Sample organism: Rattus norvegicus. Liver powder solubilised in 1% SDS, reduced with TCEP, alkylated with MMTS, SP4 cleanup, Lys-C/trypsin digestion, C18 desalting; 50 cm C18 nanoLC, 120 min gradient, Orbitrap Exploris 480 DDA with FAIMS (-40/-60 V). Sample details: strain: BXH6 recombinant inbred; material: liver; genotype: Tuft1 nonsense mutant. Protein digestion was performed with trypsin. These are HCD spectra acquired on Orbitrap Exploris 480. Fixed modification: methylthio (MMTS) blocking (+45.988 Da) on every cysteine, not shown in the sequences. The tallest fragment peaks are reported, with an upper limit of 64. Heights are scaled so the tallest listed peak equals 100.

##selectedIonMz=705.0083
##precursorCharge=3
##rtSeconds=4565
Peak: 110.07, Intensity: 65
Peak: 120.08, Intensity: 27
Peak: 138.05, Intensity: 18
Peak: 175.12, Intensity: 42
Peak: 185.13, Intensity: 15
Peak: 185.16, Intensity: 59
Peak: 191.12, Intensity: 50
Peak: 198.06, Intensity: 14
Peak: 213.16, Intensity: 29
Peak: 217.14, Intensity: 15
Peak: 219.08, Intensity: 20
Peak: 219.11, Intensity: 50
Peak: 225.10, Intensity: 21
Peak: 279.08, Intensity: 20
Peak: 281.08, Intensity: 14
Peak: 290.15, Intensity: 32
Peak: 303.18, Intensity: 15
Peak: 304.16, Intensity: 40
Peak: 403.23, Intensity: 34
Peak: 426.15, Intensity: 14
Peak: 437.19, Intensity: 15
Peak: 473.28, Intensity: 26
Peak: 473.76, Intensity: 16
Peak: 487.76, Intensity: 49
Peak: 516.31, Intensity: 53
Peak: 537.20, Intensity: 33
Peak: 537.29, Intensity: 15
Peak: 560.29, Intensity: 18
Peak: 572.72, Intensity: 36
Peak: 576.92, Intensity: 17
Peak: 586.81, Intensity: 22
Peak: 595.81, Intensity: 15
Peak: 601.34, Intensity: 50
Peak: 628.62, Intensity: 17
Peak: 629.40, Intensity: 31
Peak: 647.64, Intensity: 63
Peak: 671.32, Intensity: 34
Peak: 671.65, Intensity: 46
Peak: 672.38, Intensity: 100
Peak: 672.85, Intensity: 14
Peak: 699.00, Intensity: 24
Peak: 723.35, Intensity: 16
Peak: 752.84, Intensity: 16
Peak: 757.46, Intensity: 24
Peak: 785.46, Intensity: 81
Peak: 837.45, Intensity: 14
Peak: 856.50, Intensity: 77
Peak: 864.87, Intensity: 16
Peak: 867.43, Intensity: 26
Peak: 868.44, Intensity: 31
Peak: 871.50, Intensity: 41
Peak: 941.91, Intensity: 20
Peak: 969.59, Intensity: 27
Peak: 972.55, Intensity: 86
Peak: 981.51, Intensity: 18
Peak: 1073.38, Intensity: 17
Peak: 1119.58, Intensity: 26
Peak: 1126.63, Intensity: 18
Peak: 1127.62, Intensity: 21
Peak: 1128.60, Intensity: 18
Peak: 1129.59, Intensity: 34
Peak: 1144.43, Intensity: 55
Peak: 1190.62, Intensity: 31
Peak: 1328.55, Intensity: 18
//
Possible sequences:
1. CTHWAEGGQGALALAQAVQR | 0.90
Modified residues: only the fixed ones
From protein: C-1-tetrahydrofolate synthase, cytoplasmic (Mthfd1, P27653)
Precursor neutral mass: 2112.003 Da
Annotation: {"immonium H": 110.07, "y1": 175.12, "y2": 303.18, "y4": 473.28, "b10++": 537.20, "b11++": 572.72, "y5": 601.34, "y6": 672.38, "precursor-H2O+++": 699.00, "y7": 785.46, "y8": 856.50, "y9": 969.59, "b11": 1144.43, "b13": 1328.55}
Probably mixed in: AFAM(ox)TNQILVER (2+, m/z 704.87): b2 219.11, b3 290.15, y2 304.16, y3 403.23, b4 437.19, y4 516.31, y5 629.40, y6 757.46, y7 871.50, y8 972.55, y9 1119.58, y10 1190.62